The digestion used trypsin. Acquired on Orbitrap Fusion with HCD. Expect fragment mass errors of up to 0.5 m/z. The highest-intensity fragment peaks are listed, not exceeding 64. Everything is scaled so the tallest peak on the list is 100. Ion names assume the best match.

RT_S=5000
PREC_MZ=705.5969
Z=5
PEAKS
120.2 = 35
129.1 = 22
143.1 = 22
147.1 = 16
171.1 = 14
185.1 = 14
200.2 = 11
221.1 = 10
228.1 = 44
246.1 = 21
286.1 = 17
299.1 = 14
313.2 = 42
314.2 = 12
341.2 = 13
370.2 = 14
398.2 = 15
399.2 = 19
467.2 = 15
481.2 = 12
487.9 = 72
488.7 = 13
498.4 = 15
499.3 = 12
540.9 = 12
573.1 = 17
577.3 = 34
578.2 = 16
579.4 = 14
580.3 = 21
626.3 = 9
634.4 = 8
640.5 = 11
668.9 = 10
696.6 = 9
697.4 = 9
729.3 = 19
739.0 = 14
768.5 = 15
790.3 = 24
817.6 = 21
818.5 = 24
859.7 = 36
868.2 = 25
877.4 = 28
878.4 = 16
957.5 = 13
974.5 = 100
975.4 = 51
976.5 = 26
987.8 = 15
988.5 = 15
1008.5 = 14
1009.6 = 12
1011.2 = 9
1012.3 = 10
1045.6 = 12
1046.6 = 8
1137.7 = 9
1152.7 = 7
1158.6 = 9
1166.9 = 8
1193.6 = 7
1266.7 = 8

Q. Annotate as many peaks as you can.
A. 147.1: y1, 246.1: y2, 577.3: y5, 790.3: y7, 877.4: y8, 974.5: y9, 487.9: y9^2+, 1045.6: y10, 640.5: y18^3+, 171.1: b2, 341.2: b4, 398.2: b5, 668.9: b14^2+, 1166.9: b24^2+, 957.5: y9-NH3, 481.2: b6-H2O, 580.3: b7-H2O, 1266.7: b26-H2O^2+, 143.1: a2, 313.2: a4, 370.2: a5, 228.1: b3 or y2-H2O, 120.2: imm F, 578.2: y5 M+1, 878.4: y8 M+1, 975.4: y9 M+1, 1046.6: y10 M+1

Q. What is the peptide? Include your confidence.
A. IGGIGTVPVGRVETGVLKPGMIVTFAPSNVTTEVK 99%

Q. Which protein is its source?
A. Elongation factor 1-alpha, oocyte form (eef1ao, P17507), residues 256 to 290 (not unique: other genes encoding it, 2).